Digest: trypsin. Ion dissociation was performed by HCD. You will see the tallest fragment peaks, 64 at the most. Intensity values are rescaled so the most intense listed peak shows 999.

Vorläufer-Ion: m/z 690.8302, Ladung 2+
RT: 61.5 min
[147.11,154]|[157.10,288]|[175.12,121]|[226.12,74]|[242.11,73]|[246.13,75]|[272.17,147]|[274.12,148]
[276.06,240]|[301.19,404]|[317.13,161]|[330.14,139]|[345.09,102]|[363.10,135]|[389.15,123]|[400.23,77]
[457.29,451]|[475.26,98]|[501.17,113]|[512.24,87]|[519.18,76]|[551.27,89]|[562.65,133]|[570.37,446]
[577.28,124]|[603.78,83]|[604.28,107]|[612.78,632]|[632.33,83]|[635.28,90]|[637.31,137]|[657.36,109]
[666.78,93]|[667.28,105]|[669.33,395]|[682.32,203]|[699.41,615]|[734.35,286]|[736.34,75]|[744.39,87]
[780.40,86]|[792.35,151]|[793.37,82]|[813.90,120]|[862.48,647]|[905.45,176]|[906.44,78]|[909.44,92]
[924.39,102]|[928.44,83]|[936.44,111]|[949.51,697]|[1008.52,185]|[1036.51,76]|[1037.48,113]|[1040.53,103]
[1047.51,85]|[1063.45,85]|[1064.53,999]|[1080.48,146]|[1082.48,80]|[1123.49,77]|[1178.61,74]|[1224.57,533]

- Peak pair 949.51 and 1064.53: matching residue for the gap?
  The gap equals 115.02 and corresponds to aspartate (D), which has a residue mass of 115.03.

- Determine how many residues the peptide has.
  11 residues long.

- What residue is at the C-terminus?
  The residue is lysine (K).

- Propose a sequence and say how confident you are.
  (+43.01)-LC(+57.02)DSYEIRPGK - secure, 99%

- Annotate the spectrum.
  y1+ at 147.11, y3+ at 301.19, y4+ at 457.29, y5+ at 570.37, y6+ at 699.41, y7+ at 862.48, y8+ at 949.51, y8++ at 475.26, y9+ at 1064.53, y10+ at 1224.57, y10++ at 612.78, b1+ at 157.10, b2+ at 317.13, b4+ at 519.18, b8+ at 1080.48, y9-NH3+ at 1047.51, y10-H2O++ at 603.78, b4-H2O+ at 501.17, b8-NH3+ at 1063.45, precursor-NH3++ at 682.32, C(+57.02)D internal at 276.06, C(+57.02)DS-H2O internal at 345.09, C(+57.02)DS internal at 363.10, y10-H2O++ 13C at 604.28